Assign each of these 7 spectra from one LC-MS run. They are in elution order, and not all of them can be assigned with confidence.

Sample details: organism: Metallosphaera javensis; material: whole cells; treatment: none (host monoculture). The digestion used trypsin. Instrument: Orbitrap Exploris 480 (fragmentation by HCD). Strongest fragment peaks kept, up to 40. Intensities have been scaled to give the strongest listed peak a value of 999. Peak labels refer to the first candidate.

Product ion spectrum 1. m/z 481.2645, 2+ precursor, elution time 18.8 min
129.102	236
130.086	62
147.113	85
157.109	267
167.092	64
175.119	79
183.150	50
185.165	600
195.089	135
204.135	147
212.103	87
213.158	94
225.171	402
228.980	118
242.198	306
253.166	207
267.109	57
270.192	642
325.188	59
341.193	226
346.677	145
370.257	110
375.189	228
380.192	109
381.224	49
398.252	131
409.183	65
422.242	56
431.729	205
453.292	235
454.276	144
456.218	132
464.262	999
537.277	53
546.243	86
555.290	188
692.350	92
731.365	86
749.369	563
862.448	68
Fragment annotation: y1 +K = 147.11, y2 +G = 204.14, y3 +H = 341.19, y4 +D = 456.22, y5 +V = 555.29, y6 +H = 692.35, y6(2+) = 346.68, y7 +G = 749.37, y7(2+) = 375.19, y8 +I = 862.45, y8(2+) = 431.73, b2 +VI = 213.16, y1-H2O = 129.10, y1-NH3 = 130.09, y5-H2O = 537.28, y7-H2O = 731.37, a2 = 185.17, int(GHVD) = 409.18
Possible identities: {"VIGHVDHGK": "70%", "VLGHVDHGK": "25%"}
The I/L forms fit the peaks equally well.

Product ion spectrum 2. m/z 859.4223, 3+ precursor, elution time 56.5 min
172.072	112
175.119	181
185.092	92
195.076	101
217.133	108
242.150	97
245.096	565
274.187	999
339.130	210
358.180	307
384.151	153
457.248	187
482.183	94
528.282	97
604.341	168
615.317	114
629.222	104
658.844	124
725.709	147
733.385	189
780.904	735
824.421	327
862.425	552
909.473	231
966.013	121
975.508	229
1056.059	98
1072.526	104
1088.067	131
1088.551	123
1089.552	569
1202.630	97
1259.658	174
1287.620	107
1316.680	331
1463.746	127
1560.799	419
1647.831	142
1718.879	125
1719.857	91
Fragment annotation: y5 = 604.34, y6 +E = 733.39, y7 +E = 862.43, y8 +I = 975.51, y9 +N = 1089.55, y10 +I = 1202.63, y11 +G = 1259.66, y12 +G = 1316.68, y12(2+) = 658.84, y13 +F = 1463.75, y14 +P = 1560.80, y14(2+) = 780.90, y15 +S = 1647.83, y15(2+) = 824.42, y16 +A = 1718.88, y17(2+) +V = 909.47, y18(2+) +I = 966.01, y20(2+) +PM[+15.9949] = 1088.07, y9-NH3 = 1072.53, y20-CH4SO(2+) = 1056.06, b4-H2O = 384.15, b6-NH3 = 629.22, int(GN) = 172.07, int(SP) = 185.09, int(PM[+15.9949]) = 245.10, int(PM[+15.9949]I) = 358.18, int(PM[+15.9949]IV) = 457.25
Possible identities: {"ETGNPM[+15.9949]IVASPFGGINIEES[+27.9949]KDVK": "80%", "ETGNP[+15.9949]MIVASPFGGINIEES[+27.9949]KDVK": "5%", "something else": "15%"}
The peaks do not settle the modification site.

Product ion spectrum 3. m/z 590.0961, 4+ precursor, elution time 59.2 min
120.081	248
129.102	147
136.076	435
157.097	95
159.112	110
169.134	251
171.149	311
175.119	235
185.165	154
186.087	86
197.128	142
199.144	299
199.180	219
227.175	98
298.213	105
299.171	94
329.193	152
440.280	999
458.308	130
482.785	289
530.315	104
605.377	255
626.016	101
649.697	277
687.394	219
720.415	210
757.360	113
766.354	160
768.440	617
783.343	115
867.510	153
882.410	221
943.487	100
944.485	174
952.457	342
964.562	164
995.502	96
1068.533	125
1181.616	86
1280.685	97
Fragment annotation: y1 +R = 175.12, y3 +PG = 329.19, y8(2+) = 440.28, y14(3+) = 530.32, y17(3+) +ATN[+0.9840] = 626.02, y18(3+) +A = 649.70, y19(3+) +I = 687.39, y20(3+) +V = 720.42, b2 +VV = 199.14, b3 +V = 298.21, a2 = 171.15
Possible identities: {"VVVIAATN[+0.9840]RPDIIDPALLRPGR": "40%", "VVVIAATN[+0.9840]RPDILDPALLRPGR": "40%", "something else": "20%"}
The I/L forms fit the peaks equally well.

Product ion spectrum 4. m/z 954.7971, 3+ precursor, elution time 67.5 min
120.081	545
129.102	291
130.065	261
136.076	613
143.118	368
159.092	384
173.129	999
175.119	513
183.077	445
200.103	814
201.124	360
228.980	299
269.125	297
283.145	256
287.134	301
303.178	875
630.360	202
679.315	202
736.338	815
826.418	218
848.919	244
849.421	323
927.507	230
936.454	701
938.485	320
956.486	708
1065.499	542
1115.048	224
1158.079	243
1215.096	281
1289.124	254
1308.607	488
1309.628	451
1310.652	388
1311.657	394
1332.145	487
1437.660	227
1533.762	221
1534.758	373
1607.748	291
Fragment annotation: y13 = 1533.76, y1-H2O = 129.10, b11-H2O = 1309.63, a2 = 283.15, immonium F = 120.08, immonium Y = 136.08, immonium W = 159.09, y13+i = 1534.76
Possible identities: {"YFDQVAVLNYNPETVSTDWDVTRK isolated at M+2": "45%", "YFDQVAVLN[+0.9840]YNPETVSTDWDVTRK isolated at M+1": "5%", "something else": "50%"}
Either deamidation, or the instrument picked a heavier isotope.

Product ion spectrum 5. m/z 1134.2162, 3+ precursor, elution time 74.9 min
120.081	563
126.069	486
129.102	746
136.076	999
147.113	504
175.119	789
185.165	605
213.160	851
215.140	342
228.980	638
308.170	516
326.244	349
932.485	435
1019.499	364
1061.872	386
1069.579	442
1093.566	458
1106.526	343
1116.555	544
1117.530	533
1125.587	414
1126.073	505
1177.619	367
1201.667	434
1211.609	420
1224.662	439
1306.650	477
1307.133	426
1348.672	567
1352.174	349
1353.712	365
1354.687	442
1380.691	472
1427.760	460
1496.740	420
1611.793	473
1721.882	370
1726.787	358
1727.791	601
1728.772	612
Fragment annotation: y1 +K = 147.11, y10 = 1093.57, y13 +ASP = 1348.67, y1-H2O = 129.10, a2 = 215.14, immonium F = 120.08, immonium Y = 136.08
Possible identities: {"EIYLSAMMDRETGNPMIVASPFGGINIEESK isolated at M+1": "30%", "something else": "70%"}

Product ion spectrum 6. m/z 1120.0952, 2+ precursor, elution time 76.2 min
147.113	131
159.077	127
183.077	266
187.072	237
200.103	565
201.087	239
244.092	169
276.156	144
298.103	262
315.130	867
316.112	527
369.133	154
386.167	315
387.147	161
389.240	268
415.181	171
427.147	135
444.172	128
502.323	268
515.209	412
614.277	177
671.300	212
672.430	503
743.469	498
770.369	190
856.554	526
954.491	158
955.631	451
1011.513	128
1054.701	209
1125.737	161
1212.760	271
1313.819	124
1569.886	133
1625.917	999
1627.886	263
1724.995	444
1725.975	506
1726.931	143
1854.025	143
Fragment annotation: y1 +K = 147.11, y2 +E = 276.16, y3 +L = 389.24, y4 +L = 502.32, y6 +GL = 672.43, y7 +A = 743.47, y8 +L = 856.55, y9 +V = 955.63, y10 +V = 1054.70, y11 +A = 1125.74, y12 +S = 1212.76, y13 +T = 1313.82, y17 = 1625.92, y18 +V = 1725.00, y19 +E = 1854.03, b2 +AQ = 200.10, b3 +D = 315.13, b4 +A = 386.17, b5 +E = 515.21, b6 +V = 614.28, b7 +G = 671.30, b2-NH3 = 183.08, b3-NH3 = 298.10, int(SA) = 159.08, int(DA) = 187.07, int(AE) = 201.09, int(QD) = 244.09, int(DAE) = 316.11, int(DAEV) = 415.18, int(QDAE) = 444.17
Possible identities: {"AQDAEVGDGT[-18.0106]TSAVVLAGLLLEK": "50%", "AQDAEVGD[-18.0106]GTTSAVVLAGLLLEK": "35%", "something else": "15%"}
The peaks do not settle the modification site.

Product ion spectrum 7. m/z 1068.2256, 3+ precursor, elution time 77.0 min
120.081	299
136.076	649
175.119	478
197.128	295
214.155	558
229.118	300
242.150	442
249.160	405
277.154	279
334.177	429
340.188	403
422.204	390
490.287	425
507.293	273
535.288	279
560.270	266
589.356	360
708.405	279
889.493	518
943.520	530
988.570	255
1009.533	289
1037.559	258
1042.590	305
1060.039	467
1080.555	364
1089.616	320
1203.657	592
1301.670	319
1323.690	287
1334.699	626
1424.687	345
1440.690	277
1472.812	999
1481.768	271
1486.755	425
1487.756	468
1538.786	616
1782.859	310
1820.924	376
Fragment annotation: y1 +R = 175.12, y9 = 943.52, y10 +V = 1042.59, b9 = 1009.53, immonium F = 120.08
Possible identities: {"RIPLAEDVDLEAIASM[+15.9949]TNGFVGADLEALVR isolated at M+1": "55%", "something else": "45%"}